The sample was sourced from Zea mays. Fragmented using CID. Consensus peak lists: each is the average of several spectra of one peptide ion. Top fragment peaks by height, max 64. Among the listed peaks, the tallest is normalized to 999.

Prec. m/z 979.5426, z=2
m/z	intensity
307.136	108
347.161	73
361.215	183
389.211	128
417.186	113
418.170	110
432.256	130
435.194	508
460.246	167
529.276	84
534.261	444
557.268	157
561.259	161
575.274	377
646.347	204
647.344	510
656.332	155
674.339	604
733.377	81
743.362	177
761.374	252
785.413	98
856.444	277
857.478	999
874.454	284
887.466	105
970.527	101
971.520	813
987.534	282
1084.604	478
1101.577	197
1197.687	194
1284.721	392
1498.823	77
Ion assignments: 307.136 y2+ +C(cam)K | 435.194 y3+ +Q | 534.261 y4+ +V | 647.344 y5+ +L | 857.478 y7+ +PI | 971.520 y8+ +N | 1084.604 y9+ +L | 1197.687 y10+ +L | 1284.721 y11+ +S | 1498.823 y13+ +DV | 887.466 y16++ +GFA | 389.211 b4+ | 460.246 b5+ +A | 575.274 b6+ +D | 674.339 b7+ +V | 761.374 b8+ +S | 874.454 b9+ +L | 987.534 b10+ +L | 1101.577 b11+ +N | 417.186 y3-H2O+ | 418.170 y3-NH3+ | 557.268 b6-H2O+ | 656.332 b7-H2O+ | 743.362 b8-H2O+ | 856.444 b9-H2O+ | 361.215 a4+ | 432.256 a5+ | 646.347 a7+ | 733.377 a8+ | 970.527 prec-H2O++
Hits:
1) ALGFADVSLLNPILVQC(cam)K (99%)
Modifications: carbamidomethylation on C17
Elemental formula: C89H148N22O25S
Intensity explained: 95%
Source protein: Phytochrome A (PHYA1, P19862)
Residues whose order the peaks leave open: A1-L2, G3-F4, P12-I13, C17-K18